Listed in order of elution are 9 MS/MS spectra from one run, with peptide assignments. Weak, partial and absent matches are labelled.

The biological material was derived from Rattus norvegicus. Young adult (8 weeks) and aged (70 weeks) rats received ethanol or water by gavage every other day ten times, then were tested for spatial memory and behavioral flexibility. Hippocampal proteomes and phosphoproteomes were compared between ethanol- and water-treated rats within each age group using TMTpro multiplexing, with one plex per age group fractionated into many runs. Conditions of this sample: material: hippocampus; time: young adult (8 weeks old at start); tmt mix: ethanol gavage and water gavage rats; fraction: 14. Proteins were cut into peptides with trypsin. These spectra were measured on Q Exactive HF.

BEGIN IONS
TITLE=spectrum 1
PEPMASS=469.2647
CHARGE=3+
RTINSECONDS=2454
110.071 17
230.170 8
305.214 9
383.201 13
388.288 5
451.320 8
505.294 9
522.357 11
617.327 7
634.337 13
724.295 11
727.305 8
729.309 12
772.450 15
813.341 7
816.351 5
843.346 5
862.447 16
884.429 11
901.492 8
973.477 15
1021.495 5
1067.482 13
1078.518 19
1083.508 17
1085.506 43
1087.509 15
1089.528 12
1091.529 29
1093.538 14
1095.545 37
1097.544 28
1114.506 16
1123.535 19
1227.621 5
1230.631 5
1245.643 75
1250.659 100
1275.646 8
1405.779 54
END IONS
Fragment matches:
- 451.320: y(1)
- 522.357: y(2)
- 772.450: y(4)
- 901.492: y(5)
- 505.294: b(2)
- 634.337: b(3)
- 884.429: b(5)
- 1405.779: p
- 305.214: tag ion
Peptide candidates:
#1 (+304.21)-AEEIDAK(+304.21) plus a sodium ion in place of a proton (+21.982 Da), site not determined [40%]

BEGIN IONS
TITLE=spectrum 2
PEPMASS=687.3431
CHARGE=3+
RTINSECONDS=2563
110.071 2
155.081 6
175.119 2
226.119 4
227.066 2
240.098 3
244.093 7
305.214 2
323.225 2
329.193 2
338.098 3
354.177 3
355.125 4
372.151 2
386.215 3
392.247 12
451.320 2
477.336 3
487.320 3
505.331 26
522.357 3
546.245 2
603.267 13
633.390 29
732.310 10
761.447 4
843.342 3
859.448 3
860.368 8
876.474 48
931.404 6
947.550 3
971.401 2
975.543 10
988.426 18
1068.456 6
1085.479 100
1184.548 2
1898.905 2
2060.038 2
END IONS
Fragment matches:
- 175.119: y(1)
- 329.193: y(3)
- 386.215: y(4)
- 546.245: y(5)
- 603.267: y(6)
- 732.310: y(7)
- 860.368: y(8)
- 931.404: y(9)
- 988.426: y(10)
- 1085.479: y(11)
- 1184.548: y(12)
- 392.247: b(1)
- 505.331: b(2)
- 633.390: b(3)
- 761.447: b(4)
- 876.474: b(5)
- 975.543: b(6)
- 843.342: y(8)-17
- 971.401: y(10)-17
- 1068.456: y(11)-17
- 487.320: b(2)-18
- 859.448: b(5)-17
- 477.336: a(2)
- 947.550: a(6)
- 155.081: int PG
- 226.119: int PGA
- 244.093: int QD
- 354.177: int PGAQ
- 372.151: int QQD
- 305.214: tag ion
Peptide candidates:
#1 (+304.21)-SIQQDVPGAQEGC(+57.02)GPGR [99%]
Mods: a TMTpro tag on the N-terminus and carbamidomethylation on C13
Error: -0.1 ppm
Bonds covered: 15 of 16
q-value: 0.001
Termini: one end was not made by the enzyme

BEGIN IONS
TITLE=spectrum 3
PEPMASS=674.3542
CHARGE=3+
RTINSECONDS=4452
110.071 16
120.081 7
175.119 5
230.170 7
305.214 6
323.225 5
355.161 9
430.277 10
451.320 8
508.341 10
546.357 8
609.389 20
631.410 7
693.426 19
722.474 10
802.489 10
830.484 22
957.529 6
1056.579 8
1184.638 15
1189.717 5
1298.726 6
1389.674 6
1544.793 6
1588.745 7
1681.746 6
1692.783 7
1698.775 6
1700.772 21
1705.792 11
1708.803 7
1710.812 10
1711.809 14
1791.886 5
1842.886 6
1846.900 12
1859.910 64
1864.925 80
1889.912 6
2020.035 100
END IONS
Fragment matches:
- 451.320: y(1)
- 508.341: y(2)
- 957.529: y(6)
- 1544.793: y(11)
- 305.214: tag ion
Peptide candidates:
#1 (+304.21)-GDEVMVELAENGK(+304.21) + a sodium ion in place of a proton (+21.982 Da) (site open) [40%]

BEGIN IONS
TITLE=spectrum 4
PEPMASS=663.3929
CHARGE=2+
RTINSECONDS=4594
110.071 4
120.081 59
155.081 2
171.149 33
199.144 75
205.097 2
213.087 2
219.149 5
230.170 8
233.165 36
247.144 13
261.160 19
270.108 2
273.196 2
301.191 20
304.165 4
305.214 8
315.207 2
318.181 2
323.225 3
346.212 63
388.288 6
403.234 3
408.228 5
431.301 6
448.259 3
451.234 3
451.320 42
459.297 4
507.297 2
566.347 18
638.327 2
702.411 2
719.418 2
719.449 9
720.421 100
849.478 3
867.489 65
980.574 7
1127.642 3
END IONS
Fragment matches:
- 451.320: y(1)
- 566.347: y(2)
- 720.421: y(4)
- 867.489: y(5)
- 980.574: y(6)
- 1127.642: y(7)
- 199.144: b(2)
- 346.212: b(3)
- 459.297: b(4)
- 702.411: y(4)-18
- 849.478: y(5)-18
- 171.149: a(2)
- 431.301: a(4)
- 155.081: int GP
- 205.097: int FG
- 213.087: int PD
- 219.149: int VF-28
- 233.165: int FI-28
- 247.144: int VF
- 261.160: int FI
- 270.108: int GPD
- 318.181: int IFG
- 408.228: int FIF
- 507.297: int VFIF
- 120.081: imm. F
- 305.214: tag ion
Peptide candidates:
#1 VVFIFGPDK(+304.21) [99%]
Mods: a TMTpro tag on K9
Error: -0.2 ppm
Bonds covered: 6 of 8
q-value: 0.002

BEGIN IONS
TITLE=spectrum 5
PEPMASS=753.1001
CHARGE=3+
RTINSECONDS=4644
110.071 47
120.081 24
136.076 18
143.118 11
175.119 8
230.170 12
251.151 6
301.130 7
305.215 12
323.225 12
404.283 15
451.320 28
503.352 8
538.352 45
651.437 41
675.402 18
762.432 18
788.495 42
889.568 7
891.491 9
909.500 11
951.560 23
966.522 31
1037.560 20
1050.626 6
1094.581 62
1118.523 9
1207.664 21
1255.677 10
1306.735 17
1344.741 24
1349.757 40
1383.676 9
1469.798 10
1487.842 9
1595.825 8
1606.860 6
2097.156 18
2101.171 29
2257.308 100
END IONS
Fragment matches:
- 451.320: y(1)
- 538.352: y(2)
- 651.437: y(3)
- 788.495: y(4)
- 951.560: y(5)
- 1050.626: y(6)
- 404.283: b(1)
- 503.352: b(2)
- 675.402: b(4)
- 762.432: b(5)
- 909.500: b(6)
- 966.522: b(7)
- 1037.560: b(8)
- 1094.581: b(9)
- 1207.664: b(10)
- 1306.735: b(11)
- 1469.798: b(12)
- 1606.860: b(13)
- 891.491: b(6)-18
- 251.151: int HL
- 301.130: int YH
- 110.071: imm. H
- 120.081: imm. F
- 136.076: imm. Y
- 305.215: tag ion
Peptide candidates:
#1 (+304.21)-VVGDSFGAGIVYHLSK(+304.21) [99%]
Mods: a TMTpro tag on the N-terminus and a TMTpro tag on K16
Error: +0.9 ppm
Bonds covered: 14 of 15
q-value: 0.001
Termini: one end was not made by the enzyme

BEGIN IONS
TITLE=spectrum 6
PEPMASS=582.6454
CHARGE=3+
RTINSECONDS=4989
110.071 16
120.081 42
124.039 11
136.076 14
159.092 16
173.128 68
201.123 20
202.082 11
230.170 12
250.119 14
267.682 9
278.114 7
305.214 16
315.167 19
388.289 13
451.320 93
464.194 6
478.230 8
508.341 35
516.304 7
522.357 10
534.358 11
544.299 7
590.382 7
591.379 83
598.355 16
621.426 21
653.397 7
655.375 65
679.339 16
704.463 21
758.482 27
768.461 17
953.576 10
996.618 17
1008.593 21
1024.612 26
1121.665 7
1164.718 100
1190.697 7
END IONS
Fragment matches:
- 451.320: y(1)
- 598.355: y(2)
- 655.375: y(3)
- 768.461: y(4)
- 201.123: b(2)
- 315.167: b(3)
- 478.230: b(4)
- 534.358: y(2)-64
- 591.379: y(3)-64
- 704.463: y(4)-64
- 173.128: a(2)
- 464.194: int NYW
- 136.076: imm. Y
- 159.092: imm. W
- 305.214: tag ion
Peptide candidates:
#1 SLNYWSNLLGM(+15.99)K(+304.21) [99%]
Mods: oxidation on M11 and a TMTpro tag on K12
Error: +0.1 ppm
Bonds covered: 7 of 11
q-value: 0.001

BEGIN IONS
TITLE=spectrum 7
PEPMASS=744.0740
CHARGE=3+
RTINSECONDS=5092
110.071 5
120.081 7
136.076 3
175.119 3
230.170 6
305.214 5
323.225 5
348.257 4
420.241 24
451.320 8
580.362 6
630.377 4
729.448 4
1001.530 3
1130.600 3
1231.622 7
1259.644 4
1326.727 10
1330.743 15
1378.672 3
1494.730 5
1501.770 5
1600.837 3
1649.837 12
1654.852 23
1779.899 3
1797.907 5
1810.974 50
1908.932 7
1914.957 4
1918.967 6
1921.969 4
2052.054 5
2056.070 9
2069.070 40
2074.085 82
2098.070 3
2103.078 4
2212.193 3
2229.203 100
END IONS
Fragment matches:
- 451.320: y(1)
- 580.362: y(2)
- 1259.644: y(8)
- 1501.770: y(10)
- 1600.837: y(11)
- 1810.974: y(13)
- 420.241: b(1)
- 630.377: b(3)
- 729.448: b(4)
- 1779.899: b(13)
- 305.214: tag ion
Peptide candidates:
#1 (+304.21)-DPLVLEEQLTADEK(+304.21) plus a sodium ion in place of a proton (+21.982 Da), site not determined [40%]

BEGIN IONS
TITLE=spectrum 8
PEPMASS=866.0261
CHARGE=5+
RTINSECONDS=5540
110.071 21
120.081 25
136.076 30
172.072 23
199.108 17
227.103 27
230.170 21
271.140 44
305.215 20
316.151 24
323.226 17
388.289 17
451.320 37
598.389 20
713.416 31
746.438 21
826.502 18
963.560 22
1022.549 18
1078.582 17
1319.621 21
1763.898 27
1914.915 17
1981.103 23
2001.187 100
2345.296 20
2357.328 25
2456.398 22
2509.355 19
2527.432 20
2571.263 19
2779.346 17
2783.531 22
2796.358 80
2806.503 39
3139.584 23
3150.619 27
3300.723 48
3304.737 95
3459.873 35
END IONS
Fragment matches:
- 451.320: y(1)
- 598.389: y(2)
- 713.416: y(3)
- 826.502: y(4)
- 963.560: y(5)
- 1078.582: y(6)
- 1981.103: y(12)
- 2571.263: y(17)
- 172.072: b(2)
- 271.140: b(3)
- 2779.346: y(19)-18
- 110.071: imm. H
- 120.081: imm. F
- 305.215: tag ion
Peptide candidates:
#1 NGVISLIDC(+57.02)TLLDDPENMDDDGK(+304.21)GQEVDHLDFK(+304.21) [90%]
Mods: carbamidomethylation on C9, a TMTpro tag on K23 and a TMTpro tag on K33
Error: -0.5 ppm
Bonds covered: 10 of 32
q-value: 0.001

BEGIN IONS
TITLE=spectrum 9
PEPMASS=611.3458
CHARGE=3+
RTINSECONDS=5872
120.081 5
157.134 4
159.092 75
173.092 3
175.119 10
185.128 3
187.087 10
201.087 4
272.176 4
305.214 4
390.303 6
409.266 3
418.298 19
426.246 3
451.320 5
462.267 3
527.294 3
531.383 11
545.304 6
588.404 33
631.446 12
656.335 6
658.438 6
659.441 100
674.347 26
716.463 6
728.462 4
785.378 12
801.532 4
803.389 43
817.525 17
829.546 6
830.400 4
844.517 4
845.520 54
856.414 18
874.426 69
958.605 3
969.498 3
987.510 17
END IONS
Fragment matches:
- 175.119: y(1)
- 462.267: y(4)
- 545.304: y(5)
- 674.347: y(6)
- 803.389: y(7)
- 874.426: y(8)
- 987.510: y(9)
- 418.298: b(1)
- 531.383: b(2)
- 588.404: b(3)
- 659.441: b(4)
- 845.520: b(5)
- 958.605: b(6)
- 527.294: y(5)-18
- 656.335: y(6)-18
- 785.378: y(7)-18
- 856.414: y(8)-18
- 969.498: y(9)-18
- 390.303: a(1)
- 631.446: a(4)
- 817.525: a(5)
- 157.134: int LA-28
- 173.092: int AE-28
- 185.128: int LA
- 201.087: int AE
- 159.092: imm. W
- 305.214: tag ion
Peptide candidates:
#1 (+304.21)-ILGAWLAEET(-18.01)SSLR [65%]
#2 (+304.21)-ILGAWLAEETSS(-18.01)LR [10%]
#3 (+304.21)-ILGAWLAEETS(-18.01)SLR [10%]
The doubt is over which residue is modified.